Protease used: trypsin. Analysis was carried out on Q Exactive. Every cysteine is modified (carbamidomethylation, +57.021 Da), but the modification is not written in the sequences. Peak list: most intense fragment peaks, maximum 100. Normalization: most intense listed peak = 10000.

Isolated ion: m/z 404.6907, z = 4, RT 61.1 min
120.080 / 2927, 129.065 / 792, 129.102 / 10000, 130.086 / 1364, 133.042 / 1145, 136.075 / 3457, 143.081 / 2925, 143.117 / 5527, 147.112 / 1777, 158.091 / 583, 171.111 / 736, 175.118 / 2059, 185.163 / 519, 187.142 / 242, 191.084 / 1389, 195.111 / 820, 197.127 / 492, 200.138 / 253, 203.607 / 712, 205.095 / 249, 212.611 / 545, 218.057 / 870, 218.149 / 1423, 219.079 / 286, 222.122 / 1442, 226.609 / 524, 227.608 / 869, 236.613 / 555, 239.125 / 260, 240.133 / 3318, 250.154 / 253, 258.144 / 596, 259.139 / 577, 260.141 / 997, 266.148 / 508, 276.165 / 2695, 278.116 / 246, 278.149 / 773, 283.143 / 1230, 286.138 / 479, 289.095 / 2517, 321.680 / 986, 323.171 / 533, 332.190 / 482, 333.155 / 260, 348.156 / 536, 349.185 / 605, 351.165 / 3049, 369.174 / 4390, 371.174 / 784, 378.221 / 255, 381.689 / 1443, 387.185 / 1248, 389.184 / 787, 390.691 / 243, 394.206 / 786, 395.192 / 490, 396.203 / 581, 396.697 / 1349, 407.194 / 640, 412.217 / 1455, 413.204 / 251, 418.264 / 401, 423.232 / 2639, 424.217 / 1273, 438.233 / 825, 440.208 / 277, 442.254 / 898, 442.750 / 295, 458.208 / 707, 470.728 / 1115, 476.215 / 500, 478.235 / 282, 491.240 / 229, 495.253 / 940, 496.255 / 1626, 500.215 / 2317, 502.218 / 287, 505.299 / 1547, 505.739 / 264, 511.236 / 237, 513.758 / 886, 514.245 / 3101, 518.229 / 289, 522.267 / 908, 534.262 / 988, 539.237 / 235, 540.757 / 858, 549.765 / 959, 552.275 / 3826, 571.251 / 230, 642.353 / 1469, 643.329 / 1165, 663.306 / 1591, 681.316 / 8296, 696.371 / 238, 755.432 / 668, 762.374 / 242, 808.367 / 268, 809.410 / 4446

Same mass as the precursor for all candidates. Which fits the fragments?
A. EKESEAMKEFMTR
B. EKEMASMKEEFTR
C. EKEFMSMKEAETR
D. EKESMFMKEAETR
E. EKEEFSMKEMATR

The answer is B, EKEMASMKEEFTR. Matched fragment ions of the b and y series: 4 for A, 12 for B, 6 for C, 4 for D and 6 for E.

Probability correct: 99%
Marked peaks:
  120.080 Imm-F
  158.091 y1-NH3
  175.118 y1
  191.084 int SM-CO
  203.607 y3-NH3^2
  219.079 int SM
  240.133 b2-H2O
  258.144 b2
  259.139 y2-NH3
  260.141 int MK
  276.165 y2
  369.174 b3-H2O
  371.174 int KEM-H2O
  387.185 b3
  389.184 int KEM
  396.203 y6-H2O^2
  396.697 y6-NH3^2
  423.232 y3
  470.728 y7^2
  476.215 int SMKE
  500.215 b4-H2O
  514.245 y8^2
  518.229 b4
  534.262 y4-H2O
  540.757 y9-H2O^2
  549.765 y9^2
  552.275 y4
  571.251 b5-H2O
  663.306 y5-H2O
  681.316 y5
  808.367 precursor^2
  809.410 y6